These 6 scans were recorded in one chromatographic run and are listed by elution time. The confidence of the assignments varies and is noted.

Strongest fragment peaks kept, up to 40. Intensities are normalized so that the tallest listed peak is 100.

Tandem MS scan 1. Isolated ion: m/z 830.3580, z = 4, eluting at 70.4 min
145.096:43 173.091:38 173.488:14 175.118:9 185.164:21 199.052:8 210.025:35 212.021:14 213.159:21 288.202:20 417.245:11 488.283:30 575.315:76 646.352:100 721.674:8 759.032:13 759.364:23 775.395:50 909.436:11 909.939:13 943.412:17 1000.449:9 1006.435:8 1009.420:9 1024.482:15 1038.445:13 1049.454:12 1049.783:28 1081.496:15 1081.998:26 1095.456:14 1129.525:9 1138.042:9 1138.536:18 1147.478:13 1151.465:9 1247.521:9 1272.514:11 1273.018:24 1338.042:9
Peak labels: 145.10 a(2); 173.09 b(2); 175.12 y(1); 288.20 y(2); 417.25 y(3); 488.28 y(4); 575.32 y(5); 646.35 y(6); 775.40 y(7); 1049.45 y(29)+++; 1049.78 y(29)+++ iso1; 1095.46 b(20)++; 1147.48 y(21)++; 1151.47 b(21)-NH3++; 1247.52 y(23)++; 1272.51 b(24)++; 1273.02 b(24)++ iso1
Best candidate: TAMSTPHVAEPAENEHDEQDEN(-nh3)GAEASAELR
Estimated probability: 0.25
Alternative assignments: TAMSTPHVAEPAEN(-nh3)EHDEQDENGAEASAELR (0.05)

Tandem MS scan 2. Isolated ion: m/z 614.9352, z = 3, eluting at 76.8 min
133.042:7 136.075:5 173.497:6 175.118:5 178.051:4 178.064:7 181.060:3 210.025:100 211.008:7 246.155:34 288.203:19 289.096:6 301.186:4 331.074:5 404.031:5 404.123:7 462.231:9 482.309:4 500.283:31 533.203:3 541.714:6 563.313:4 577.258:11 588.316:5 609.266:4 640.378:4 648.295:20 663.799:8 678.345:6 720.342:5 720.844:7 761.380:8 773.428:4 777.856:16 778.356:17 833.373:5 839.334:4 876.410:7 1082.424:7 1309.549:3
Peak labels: no assignments
Best candidate: unidentified

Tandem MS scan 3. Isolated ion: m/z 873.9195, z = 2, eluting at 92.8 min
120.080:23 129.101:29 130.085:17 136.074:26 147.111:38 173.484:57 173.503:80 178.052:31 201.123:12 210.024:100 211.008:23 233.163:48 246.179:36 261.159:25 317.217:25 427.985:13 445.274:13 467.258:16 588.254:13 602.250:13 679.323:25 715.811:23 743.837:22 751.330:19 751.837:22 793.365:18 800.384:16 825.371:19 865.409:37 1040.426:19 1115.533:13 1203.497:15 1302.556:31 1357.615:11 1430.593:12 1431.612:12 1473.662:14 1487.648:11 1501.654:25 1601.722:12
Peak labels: 120.08 immonium F; 129.10 y(1)-H2O; 130.09 y(1)-NH3; 136.07 immonium Y; 147.11 y(1); 233.16 a(2); 246.18 y(2); 261.16 b(2); 317.22 y(3); 445.27 y(4); 679.32 y(11)++; 743.84 y(12)++; 800.38 y(13)++; 865.41 precursor-NH3++; 1040.43 b(8); 1115.53 y(9); 1203.50 b(9); 1302.56 b(10); 1357.62 y(11); 1430.59 b(11); 1473.66 a(12); 1501.65 b(12)
Best candidate: FLENQEQEYVQAVK with a sodium ion in place of a proton (+21.982 Da); the site is not settled
Estimated probability: 0.90
From protein: Annexin A1 (Anxa1, P10107)

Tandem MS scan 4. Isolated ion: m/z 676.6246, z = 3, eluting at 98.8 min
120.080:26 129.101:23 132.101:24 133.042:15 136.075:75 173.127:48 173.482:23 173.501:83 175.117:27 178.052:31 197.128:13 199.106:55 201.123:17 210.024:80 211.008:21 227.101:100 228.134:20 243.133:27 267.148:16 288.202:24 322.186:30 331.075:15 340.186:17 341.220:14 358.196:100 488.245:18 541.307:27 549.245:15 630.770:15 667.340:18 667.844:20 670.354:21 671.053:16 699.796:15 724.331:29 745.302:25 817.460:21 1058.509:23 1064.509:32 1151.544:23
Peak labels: 132.10 y(1); 133.04 immonium C(cam); 136.08 immonium Y; 243.13 y(2)-H2O; 340.19 y(3)-H2O; 358.20 y(3); 549.25 b(10)++; 630.77 b(11)++; 745.30 b(13)-H2O++
Best candidate: N(deam)NKNHC(cam)GIASYC(cam)SYPEI
Estimated probability: 0.40
Alternative assignments: NN(deam)KNHC(cam)GIASYC(cam)SYPEI (0.30); NNKN(deam)HC(cam)GIASYC(cam)SYPEI (0.15)

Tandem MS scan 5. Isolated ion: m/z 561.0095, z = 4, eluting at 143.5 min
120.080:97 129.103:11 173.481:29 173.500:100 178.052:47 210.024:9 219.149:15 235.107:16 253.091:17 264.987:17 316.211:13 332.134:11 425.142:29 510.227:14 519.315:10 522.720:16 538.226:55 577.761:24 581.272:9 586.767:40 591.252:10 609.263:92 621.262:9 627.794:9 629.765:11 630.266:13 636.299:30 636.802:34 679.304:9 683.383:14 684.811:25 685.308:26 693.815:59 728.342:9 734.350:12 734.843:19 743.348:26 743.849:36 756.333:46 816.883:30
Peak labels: 120.08 immonium F; 129.10 y(1)-H2O; 235.11 SF internal; 253.09 b(2); 425.14 b(4); 510.23 a(5); 538.23 b(5); 577.76 y(10)-H2O++; 581.27 a(6); 586.77 y(10)++; 591.25 b(6)-H2O; 609.26 b(6); 627.79 y(11)-NH3++; 636.30 y(11)++; 636.80 y(11)++ iso1; 684.81 y(12)-H2O++; 685.31 y(12)-NH3++; 693.82 y(12)++; 728.34 a(7); 734.35 y(13)-H2O++; 743.35 y(13)++; 743.85 y(13)++ iso1; 756.33 b(7); 816.88 y(14)++
Best candidate: DHGDLAFVDVPNDSSFQIVK, carrying a calcium ion in place of two protons (+37.947 Da) at an undetermined site
Estimated probability: 0.40

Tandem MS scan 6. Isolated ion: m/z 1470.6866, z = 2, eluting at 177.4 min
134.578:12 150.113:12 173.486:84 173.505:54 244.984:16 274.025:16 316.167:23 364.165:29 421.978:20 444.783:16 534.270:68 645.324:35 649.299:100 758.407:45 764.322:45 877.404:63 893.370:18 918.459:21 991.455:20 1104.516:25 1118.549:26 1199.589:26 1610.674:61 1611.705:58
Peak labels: 316.17 PFA internal; 364.17 y(3); 534.27 y(5); 645.32 PFASEL internal; 649.30 y(6); 764.32 y(7); 877.40 y(8); 991.46 b(10); 1104.52 b(11); 1199.59 b(12)-H2O; 1610.67 y(14)
Best candidate: VADSSPFASELLIPDDC(cam)FVLDN(deam)GLC(cam)GK
Estimated probability: 0.90
From protein: Macrophage-capping protein (Capg, Q99LB4)

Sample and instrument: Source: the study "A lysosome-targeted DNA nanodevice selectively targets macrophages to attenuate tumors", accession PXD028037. Organism(s): Mus musculus. The study asks why tumor-associated macrophages cross-present antigens poorly, linking this to hyperactive lysosomal cysteine protease activity, and tests a lysosome-targeted DNA nanodevice (E64-DNA) that inhibits these proteases in mouse tumor models. Proteomics compared whole-cell lysates of M1 and M2 bone marrow-derived macrophages and sorted M1-like and M2-like tumor-associated macrophages. Peptides were generated by digestion with trypsin. Run on Orbitrap Fusion Lumos, fragmented with HCD.